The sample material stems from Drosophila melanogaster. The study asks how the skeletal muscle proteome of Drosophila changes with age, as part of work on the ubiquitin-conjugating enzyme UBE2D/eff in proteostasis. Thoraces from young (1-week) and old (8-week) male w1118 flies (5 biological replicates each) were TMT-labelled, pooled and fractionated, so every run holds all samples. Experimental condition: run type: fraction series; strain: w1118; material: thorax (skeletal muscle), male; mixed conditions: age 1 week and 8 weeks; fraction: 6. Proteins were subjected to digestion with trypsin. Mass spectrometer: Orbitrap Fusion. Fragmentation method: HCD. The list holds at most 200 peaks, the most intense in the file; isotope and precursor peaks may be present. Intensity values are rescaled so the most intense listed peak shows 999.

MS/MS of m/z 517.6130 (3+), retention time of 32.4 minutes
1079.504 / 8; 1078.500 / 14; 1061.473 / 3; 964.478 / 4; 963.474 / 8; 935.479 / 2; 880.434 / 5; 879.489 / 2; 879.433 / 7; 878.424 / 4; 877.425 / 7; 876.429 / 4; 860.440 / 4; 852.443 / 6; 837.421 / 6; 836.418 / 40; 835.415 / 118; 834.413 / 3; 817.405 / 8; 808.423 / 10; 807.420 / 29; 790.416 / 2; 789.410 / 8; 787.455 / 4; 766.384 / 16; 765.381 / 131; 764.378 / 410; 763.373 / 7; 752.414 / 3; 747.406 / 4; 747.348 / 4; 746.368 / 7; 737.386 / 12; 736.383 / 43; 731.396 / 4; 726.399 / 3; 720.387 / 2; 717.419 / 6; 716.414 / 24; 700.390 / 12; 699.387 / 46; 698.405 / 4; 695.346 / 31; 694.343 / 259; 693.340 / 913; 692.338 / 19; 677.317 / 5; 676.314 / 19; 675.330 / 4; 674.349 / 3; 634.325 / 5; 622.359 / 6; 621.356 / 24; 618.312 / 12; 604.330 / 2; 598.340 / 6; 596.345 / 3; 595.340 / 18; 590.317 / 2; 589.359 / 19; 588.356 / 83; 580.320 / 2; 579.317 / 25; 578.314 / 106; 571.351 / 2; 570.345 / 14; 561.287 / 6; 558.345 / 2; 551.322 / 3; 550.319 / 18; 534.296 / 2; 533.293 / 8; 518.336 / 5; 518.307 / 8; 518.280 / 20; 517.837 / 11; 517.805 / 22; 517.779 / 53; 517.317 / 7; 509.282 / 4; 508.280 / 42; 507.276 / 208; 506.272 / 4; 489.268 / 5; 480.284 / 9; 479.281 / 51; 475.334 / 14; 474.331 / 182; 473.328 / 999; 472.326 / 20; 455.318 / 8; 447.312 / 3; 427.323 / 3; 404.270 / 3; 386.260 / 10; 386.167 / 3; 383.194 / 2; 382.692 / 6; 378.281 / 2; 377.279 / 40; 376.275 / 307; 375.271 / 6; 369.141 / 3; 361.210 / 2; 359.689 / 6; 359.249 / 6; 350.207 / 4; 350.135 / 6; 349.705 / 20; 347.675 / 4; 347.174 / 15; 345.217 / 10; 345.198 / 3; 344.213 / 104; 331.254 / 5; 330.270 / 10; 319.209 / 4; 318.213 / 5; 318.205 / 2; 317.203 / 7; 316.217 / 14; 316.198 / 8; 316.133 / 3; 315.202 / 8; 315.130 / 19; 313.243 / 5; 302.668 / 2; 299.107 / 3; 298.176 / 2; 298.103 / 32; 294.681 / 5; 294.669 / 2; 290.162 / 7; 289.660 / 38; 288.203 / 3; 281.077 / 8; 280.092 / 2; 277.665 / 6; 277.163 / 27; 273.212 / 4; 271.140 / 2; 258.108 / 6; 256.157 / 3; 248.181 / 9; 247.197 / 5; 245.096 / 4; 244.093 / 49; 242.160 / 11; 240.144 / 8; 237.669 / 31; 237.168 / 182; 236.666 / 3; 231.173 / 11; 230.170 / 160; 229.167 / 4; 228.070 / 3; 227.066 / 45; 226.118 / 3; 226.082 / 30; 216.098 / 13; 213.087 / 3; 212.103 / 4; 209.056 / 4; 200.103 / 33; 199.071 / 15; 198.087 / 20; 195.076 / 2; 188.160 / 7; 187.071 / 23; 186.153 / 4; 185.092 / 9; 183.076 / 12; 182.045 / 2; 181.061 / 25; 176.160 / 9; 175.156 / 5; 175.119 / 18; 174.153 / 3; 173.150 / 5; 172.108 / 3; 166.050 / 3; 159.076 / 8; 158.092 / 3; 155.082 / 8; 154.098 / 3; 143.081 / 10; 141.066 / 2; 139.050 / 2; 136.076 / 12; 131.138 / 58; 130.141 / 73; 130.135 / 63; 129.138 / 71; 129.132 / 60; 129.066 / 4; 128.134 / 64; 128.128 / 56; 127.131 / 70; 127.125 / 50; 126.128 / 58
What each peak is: 126.128: tag reporter; 127.125: tag reporter; 127.131: tag reporter; 128.128: tag reporter; 128.134: tag reporter; 129.132: tag reporter; 129.138: tag reporter; 130.135: tag reporter; 130.141: tag reporter; 131.138: tag reporter; 136.076: Imm-Y; 143.081: int AA; 159.076: int AD-28; 172.108: int AQ-28; 185.092: int DP-28; 187.071: int AD; 200.103: int AQ; 213.087: int DP; 216.098: int QD-28; 230.170: intact tag; 231.173: intact tag M+1; 237.168: y2^2+; 237.669: y2^2+ M+1; 244.093: int QD; 245.096: int QD M+1; 258.108: int ADA; 271.140: int AAQ; 294.681: y3^2+; 315.130: int AQD; 316.133: int AQD M+1; 316.217: a1; 344.213: b1; 345.217: b1 M+1; 349.705: y4-18^2+; 350.135: int YAD; 350.207: y4-18^2+ M+1; 359.249: y1-17; 376.275: y1; 377.279: y1 M+1; 378.281: y1 M+2; 386.167: int DAAQ; 455.318: y2-18; 473.328: y2; 474.331: y2 M+1; 475.334: y2 M+2; 479.281: a2; 480.284: a2 M+1; 489.268: b2-18; 507.276: b2; 508.280: b2 M+1; 509.282: b2 M+2; 550.319: a3; 551.322: a3 M+1; 561.287: b3-17; 570.345: y3-18; 571.351: y3-18 M+1; 578.314: b3; 579.317: b3 M+1; 580.320: b3 M+2; 588.356: y3; 589.359: y3 M+1; 675.330: b4-18; 676.314: b4-17; 677.317: b4-17 M+1; 693.340: b4; 694.343: b4 M+1; 695.346: b4 M+2; 698.405: y4-18; 699.387: y4-17; 700.390: y4-17 M+1; 716.414: y4; 717.419: y4 M+1; 736.383: a5; 737.386: a5 M+1; 746.368: b5-18; 747.348: b5-17; 764.378: b5; 765.381: b5 M+1; 766.384: b5 M+2; 787.455: y5; 807.420: a6; 808.423: a6 M+1; 817.405: b6-18; 835.415: b6; 836.418: b6 M+1; 837.421: b6 M+2; 935.479: a7; 963.474: b7; 964.478: b7 M+1; 1061.473: b8-17; 1078.500: b8; 1079.504: b8 M+1
Proposed peptide: (+229.16)-NYADAAQDPK(+229.16) - confident, 99%
Mods: a TMT 6/10/11-plex tag on the N-terminus and a TMT 6/10/11-plex tag on K10 | Chemical formula: C62[13C]8H109N15[15N]2O22 | Calculated mass: 1549.8142 Da | Precursor mass error: +1.9 ppm | Backbone bonds with an ion: 9 of 9 | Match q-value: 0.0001 | Stretches of unproven order: none